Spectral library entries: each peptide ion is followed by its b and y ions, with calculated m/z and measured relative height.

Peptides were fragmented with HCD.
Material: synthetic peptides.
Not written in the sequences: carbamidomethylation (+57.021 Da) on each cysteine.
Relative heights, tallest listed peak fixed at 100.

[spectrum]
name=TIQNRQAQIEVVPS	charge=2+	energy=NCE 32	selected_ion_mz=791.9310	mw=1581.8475
Product m/z | height | annotation
:--- | :--- | :---
1380.759 | 29 | b12+
1281.691 | 13 | b11+
1182.623 | 21 | b10+
1053.580 | 7 | b9+
940.496 | 16 | b8+
812.437 | 7 | b7+
741.407 | 2 | y13++
741.400 | 2 | b6+
641.349 | 3 | b11++
613.342 | 3 | b5+
591.815 | 28 | b10++
527.294 | 21 | b9++
470.752 | 30 | b8++
406.722 | 2 | b7++
343.198 | 3 | b3+
302.171 | 8 | y3+
215.139 | 7 | b2+
203.103 | 100 | y2+

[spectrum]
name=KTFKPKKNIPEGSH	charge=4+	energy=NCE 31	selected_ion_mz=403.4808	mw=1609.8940
Product m/z | height | annotation
:--- | :--- | :---
881.448 | 2 | y8+
858.556 | 1 | b7+
753.353 | 1 | y7+
730.461 | 3 | b6+
639.310 | 1 | y6+
617.849 | 5 | y11++
602.366 | 1 | b5+
553.801 | 12 | y10++
543.345 | 10 | b9++
526.226 | 100 | y5+
505.313 | 5 | b4+
494.940 | 14 | y13+++
486.803 | 12 | b8++
461.258 | 3 | y12+++
441.227 | 1 | y8++
429.782 | 3 | b7++
429.173 | 40 | y4+
412.235 | 1 | y11+++
394.917 | 1 | b10+++
377.218 | 4 | b3+
369.537 | 2 | y10+++
365.734 | 2 | b6++
362.566 | 4 | b9+++
324.871 | 2 | b8+++
320.158 | 1 | y6++
300.130 | 42 | y3+
263.616 | 98 | y5++
253.160 | 1 | b4++
243.109 | 12 | y2+
230.150 | 2 | b2+
156.077 | 54 | y1+

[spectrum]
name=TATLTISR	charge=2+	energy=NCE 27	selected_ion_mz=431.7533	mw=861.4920
Product m/z | height | annotation
:--- | :--- | :---
761.452 | 8 | y7+
690.414 | 100 | y6+
589.367 | 35 | y5+
476.283 | 72 | y4+
375.235 | 15 | y3+
345.711 | 3 | y6++
274.140 | 12 | b3+
262.151 | 6 | y2+
175.119 | 8 | y1+
173.092 | 49 | b2+

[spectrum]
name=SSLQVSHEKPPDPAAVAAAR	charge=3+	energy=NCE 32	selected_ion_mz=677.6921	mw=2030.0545
Product m/z | height | annotation
:--- | :--- | :---
1035.558 | 42 | y11+
996.511 | 18 | b9+
938.505 | 20 | y10+
872.460 | 7 | y17++
841.453 | 7 | y9+
808.431 | 9 | y16++
758.897 | 9 | y15++
726.426 | 100 | y8+
715.381 | 8 | y14++
653.325 | 37 | b12++
629.373 | 9 | y7+
602.314 | 12 | b6+
582.330 | 8 | y12++
558.336 | 11 | y6+
547.285 | 8 | b10++
518.283 | 46 | y11++
487.299 | 11 | y5+
416.214 | 15 | b4+
388.230 | 6 | y4+
363.716 | 15 | y8++
175.119 | 6 | y1+

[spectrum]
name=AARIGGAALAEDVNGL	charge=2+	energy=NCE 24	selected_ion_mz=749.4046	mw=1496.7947
Product m/z | height | annotation
:--- | :--- | :---
1366.707 | 3 | b15+
1309.686 | 5 | b14+
1199.627 | 2 | y13+
1195.643 | 85 | b13+
1096.575 | 82 | b12+
1086.543 | 4 | y12+
981.548 | 54 | b11+
901.463 | 3 | y9+
852.505 | 60 | b10+
830.425 | 7 | y8+
781.468 | 95 | b9+
717.341 | 18 | y7+
683.857 | 82 | b15++
678.367 | 3 | y14++
668.384 | 42 | b8+
655.347 | 33 | b14++
646.304 | 14 | y6+
598.325 | 31 | b13++
597.347 | 18 | b7+
548.791 | 100 | b12++
526.310 | 6 | b6+
517.262 | 12 | y5+
491.277 | 16 | b11++
469.288 | 7 | b5+
426.756 | 22 | b10++
412.267 | 11 | b4+
402.235 | 6 | y4+
391.238 | 17 | b9++
334.696 | 2 | b8++
303.166 | 65 | y3+
299.183 | 14 | b3+
189.123 | 17 | y2+
143.081 | 2 | b2+
132.102 | 6 | y1+

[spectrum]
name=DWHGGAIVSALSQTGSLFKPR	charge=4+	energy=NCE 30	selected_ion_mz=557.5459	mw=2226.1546
Product m/z | height | annotation
:--- | :--- | :---
994.474 | 14 | b10+
905.520 | 15 | y8+
836.405 | 17 | b8+
804.473 | 18 | y7+
745.920 | 12 | y14++
737.337 | 85 | b7+
696.386 | 80 | y13++
652.870 | 22 | y12++
624.253 | 40 | b6+
617.351 | 57 | y11++
560.809 | 100 | y10++
517.293 | 13 | y9++
462.222 | 9 | b9++
453.264 | 16 | y8++
418.706 | 8 | b8++
402.740 | 8 | y7++
369.172 | 10 | b7++
272.172 | 16 | y2+

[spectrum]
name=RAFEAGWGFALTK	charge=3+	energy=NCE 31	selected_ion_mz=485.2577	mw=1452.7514
Product m/z | height | annotation
:--- | :--- | :---
1093.521 | 1 | b10+
950.509 | 1 | y9+
879.472 | 7 | y8+
875.416 | 8 | b8+
822.451 | 10 | y7+
818.394 | 4 | b7+
649.332 | 1 | y12++
636.372 | 86 | y6+
632.315 | 100 | b6+
579.350 | 15 | y5+
575.294 | 23 | b5+
504.257 | 54 | b4+
438.212 | 1 | b8++
432.282 | 22 | y4+
411.729 | 2 | y7++
409.701 | 3 | b7++
375.214 | 13 | b3+
361.245 | 13 | y3+
290.179 | 1 | y5++
288.150 | 3 | b5++
252.632 | 2 | b4++
248.160 | 22 | y2+
228.146 | 2 | b2+
147.113 | 9 | y1+

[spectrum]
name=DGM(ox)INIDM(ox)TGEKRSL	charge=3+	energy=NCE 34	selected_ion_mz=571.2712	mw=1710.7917
Product m/z | height | annotation
:--- | :--- | :---
1165.588 | 3 | y10+
1052.504 | 27 | y9+
937.477 | 11 | y8+
790.442 | 29 | y7+
770.379 | 3 | y13++
696.861 | 46 | y12++
689.394 | 44 | y6+
640.319 | 85 | y11++
632.373 | 7 | y5+
583.298 | 41 | y10++
526.756 | 71 | y9++
503.330 | 27 | y4+
469.242 | 29 | y8++
433.175 | 2 | b4+
395.725 | 9 | y7++
375.235 | 16 | y3+
345.201 | 6 | y6++
320.091 | 100 | b3+
252.169 | 3 | y4++
219.134 | 3 | y2+
173.056 | 15 | b2+
132.102 | 13 | y1+

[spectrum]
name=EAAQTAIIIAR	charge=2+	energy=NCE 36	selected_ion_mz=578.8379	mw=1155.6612
Product m/z | height | annotation
:--- | :--- | :---
1027.626 | 1 | y10+
956.589 | 26 | y9+
885.552 | 30 | y8+
757.493 | 100 | y7+
656.445 | 69 | y6+
585.408 | 49 | y5+
501.230 | 1 | b5+
472.324 | 48 | y4+
400.183 | 1 | b4+
359.240 | 26 | y3+
293.208 | 1 | y5++
272.124 | 5 | b3+
246.156 | 15 | y2+
201.087 | 23 | b2+
175.119 | 22 | y1+

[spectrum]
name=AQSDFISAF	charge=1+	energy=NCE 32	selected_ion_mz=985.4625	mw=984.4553
Product m/z | height | annotation
:--- | :--- | :---
820.384 | 1 | b8+
749.346 | 2 | b7+
662.314 | 7 | b6+
549.230 | 42 | b5+
437.239 | 3 | y4+
402.162 | 61 | b4+
324.155 | 8 | y3+
287.135 | 24 | b3+
237.123 | 10 | y2+
200.103 | 100 | b2+
166.086 | 13 | y1+

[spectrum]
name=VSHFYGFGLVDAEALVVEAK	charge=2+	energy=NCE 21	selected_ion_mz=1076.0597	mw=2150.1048
Product m/z | height | annotation
:--- | :--- | :---
1827.953 | 24 | y17+
1804.927 | 15 | b17+
1705.858 | 24 | b16+
1680.884 | 59 | y16+
1606.790 | 17 | b15+
1517.821 | 61 | y15+
1493.706 | 11 | b14+
1460.800 | 28 | y14+
1422.669 | 11 | b13+
1313.731 | 67 | y13+
1256.710 | 15 | y12+
1222.589 | 25 | b11+
1143.626 | 55 | y11+
1107.562 | 51 | b10+
1044.557 | 64 | y10+
1026.526 | 26 | y19++
1008.494 | 50 | b9+
1003.007 | 13 | b19++
983.009 | 100 | y18++
967.488 | 14 | b18++
929.530 | 33 | y9+
914.480 | 11 | y17++
895.410 | 17 | b8+
858.493 | 10 | y8+
838.388 | 86 | b7+
803.899 | 7 | b15++
729.451 | 15 | y7+
691.320 | 36 | b6+
658.413 | 14 | y6+
634.298 | 77 | b5+
545.329 | 25 | y5+
471.235 | 99 | b4+
446.261 | 64 | y4+
347.193 | 37 | y3+
324.167 | 61 | b3+
218.150 | 25 | y2+

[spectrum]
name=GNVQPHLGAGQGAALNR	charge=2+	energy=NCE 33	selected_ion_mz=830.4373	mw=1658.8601
Product m/z | height | annotation
:--- | :--- | :---
1485.756 | 1 | b16+
1389.735 | 3 | y14+
1371.713 | 1 | b15+
1261.676 | 95 | y13+
1258.629 | 1 | b14+
1187.592 | 1 | b13+
1164.623 | 17 | y12+
1059.533 | 2 | b11+
1027.564 | 50 | y11+
914.480 | 100 | y10+
874.453 | 4 | b9+
857.459 | 14 | y9+
803.416 | 4 | b8+
801.927 | 1 | y16++
786.422 | 22 | y8+
746.394 | 14 | b7+
744.905 | 3 | y15++
729.400 | 7 | y7+
695.371 | 2 | y14++
686.360 | 13 | b15++
633.310 | 12 | b6+
631.342 | 81 | y13++
601.342 | 9 | y6+
582.815 | 27 | y12++
544.320 | 2 | y5+
514.286 | 1 | y11++
496.251 | 2 | b5+
473.283 | 5 | y4+
402.246 | 3 | y3+
399.199 | 5 | b4+
289.162 | 5 | y2+
271.140 | 41 | b3+
175.119 | 8 | y1+
172.072 | 36 | b2+